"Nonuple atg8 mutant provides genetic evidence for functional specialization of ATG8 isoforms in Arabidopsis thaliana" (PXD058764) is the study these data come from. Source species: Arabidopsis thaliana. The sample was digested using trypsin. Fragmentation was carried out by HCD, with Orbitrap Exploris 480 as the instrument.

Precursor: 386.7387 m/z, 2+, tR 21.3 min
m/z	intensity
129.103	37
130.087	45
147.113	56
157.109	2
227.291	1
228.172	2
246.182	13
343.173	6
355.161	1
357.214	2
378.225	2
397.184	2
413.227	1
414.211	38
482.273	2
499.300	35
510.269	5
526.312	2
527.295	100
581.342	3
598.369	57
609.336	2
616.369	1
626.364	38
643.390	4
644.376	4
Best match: RGEALVK 0.99
Modifications: none | Molecular formula: C33H61N11O10 | Theoretical neutral mass: 771.4603 Da | Mass error: +3.3 ppm | Bonds covered: 5 of 6 | Precursor neutral mass: 771.463 Da | Termini: one end was not made by the enzyme
Labelled peaks: 147.113 y1 | 246.182 y2 | 616.369 y6 | 343.173 b3 | 414.211 b4 | 527.295 b5 | 626.364 b6 | 129.103 y1-18 | 130.087 y1-17 | 228.172 y2-18 | 397.184 b4-17 | 510.269 b5-17 | 609.336 b6-17 | 499.300 a5 | 598.369 a6 | 378.225 precursor-17^2